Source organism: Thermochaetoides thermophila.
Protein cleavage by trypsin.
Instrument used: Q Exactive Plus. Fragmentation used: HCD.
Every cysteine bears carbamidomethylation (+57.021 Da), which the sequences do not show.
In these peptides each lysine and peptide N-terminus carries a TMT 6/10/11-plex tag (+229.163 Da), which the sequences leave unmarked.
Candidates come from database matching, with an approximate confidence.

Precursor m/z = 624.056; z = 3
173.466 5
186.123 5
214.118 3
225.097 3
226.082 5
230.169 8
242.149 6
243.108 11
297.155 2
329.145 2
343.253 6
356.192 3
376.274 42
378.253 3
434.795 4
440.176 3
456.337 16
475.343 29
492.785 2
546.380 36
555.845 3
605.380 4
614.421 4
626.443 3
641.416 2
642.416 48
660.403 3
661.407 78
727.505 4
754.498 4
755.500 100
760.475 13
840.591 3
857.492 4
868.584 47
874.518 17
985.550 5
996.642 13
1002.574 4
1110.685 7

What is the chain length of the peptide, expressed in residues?
Its length is 12 residues.

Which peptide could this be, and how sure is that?
LLWLIQNVDAVK, probability 99%

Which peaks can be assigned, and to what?
186.12 internal NV-CO, 214.12 internal NV, 230.17 cleaved tag, 242.15 internal IQ, 243.11 internal QN, 329.15 internal NVD, 343.25 b(1), 356.19 internal IQN, 376.27 y(1), 456.34 b(2), 475.34 y(2), 492.79 y(7)-H2O^2, 546.38 y(3), 614.42 a(3), 642.42 b(3), 661.41 y(4), 727.51 a(4), 755.50 b(4), 760.48 y(5), 840.59 a(5), 857.49 y(6)-NH3, 868.58 b(5), 874.52 y(6), 985.55 y(7)-NH3, 996.64 b(6), 1002.57 y(7), 1110.69 b(7)

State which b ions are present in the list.
b1, b2, b3, b4, b5, b6 and b7.

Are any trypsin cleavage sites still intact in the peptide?
Missed sites: 0.

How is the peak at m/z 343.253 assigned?
For m/z 343.253, the assignment is b(1): the first residue (L), charge 1+.

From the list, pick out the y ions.
y1, y2, y3, y4, y5, y6 and y7.